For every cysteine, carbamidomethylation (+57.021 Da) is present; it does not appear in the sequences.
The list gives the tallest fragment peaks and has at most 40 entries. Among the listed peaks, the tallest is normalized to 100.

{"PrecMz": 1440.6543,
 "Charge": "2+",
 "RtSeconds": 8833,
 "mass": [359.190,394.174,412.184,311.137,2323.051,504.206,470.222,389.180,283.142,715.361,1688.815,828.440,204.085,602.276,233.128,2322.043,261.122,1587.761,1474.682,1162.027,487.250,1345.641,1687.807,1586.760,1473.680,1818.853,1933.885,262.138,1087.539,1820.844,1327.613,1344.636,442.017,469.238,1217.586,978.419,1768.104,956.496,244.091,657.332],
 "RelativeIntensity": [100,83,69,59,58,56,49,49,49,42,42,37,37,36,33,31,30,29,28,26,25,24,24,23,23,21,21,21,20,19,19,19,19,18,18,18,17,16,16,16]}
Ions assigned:
262.138 y2 +DK
359.190 y3 +P
487.250 y4 +Q
602.276 y5 +D
715.361 y6 +L
828.440 y7 +L
956.496 y8 +Q
1087.539 y9 +M
1344.636 y11 +QE
1473.680 y12 +E
1586.760 y13 +L
1687.807 y14 +T
1818.853 y15 +M
1933.885 y16 +D
2322.043 y19 +PYQ
311.137 b2 +YF
412.184 b3 +T
469.238 y4-H2O
470.222 y4-NH3
1327.613 y11-NH3
394.174 b3-H2O
283.142 a2
233.128 internal PY-CO
244.091 internal QD
261.122 internal PY
389.180 internal PYQ
504.206 internal PYQD
1345.641 y11 isotope
1474.682 y12 isotope
1587.761 y13 isotope
1688.815 y14 isotope
2323.051 y19 isotope
Call: YFTFPYQDMTLEQEMQLLDQPDK (99%)
PTMs: none | Formula: C130H190N28O42S2 | Monoisotopic mass: 2879.3034 Da | Explained intensity: 87% | Backbone bonds with an ion: 17 of 22 | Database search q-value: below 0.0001 | Protein match: Glycogen debranching enzyme (AGL, A0A671UFB2) | Precursor neutral mass: 2879.294 Da | Order not fixed by the main ion series: Y1-F2, P5-Q7, Q13-E14, D22-K23

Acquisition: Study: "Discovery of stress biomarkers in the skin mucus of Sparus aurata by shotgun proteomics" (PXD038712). The sample comes from Sparus aurata. Sample details: material: skin mucus; treatment: hypoxia. The peptides result from digestion with trypsin. Acquisition instrument: Q Exactive.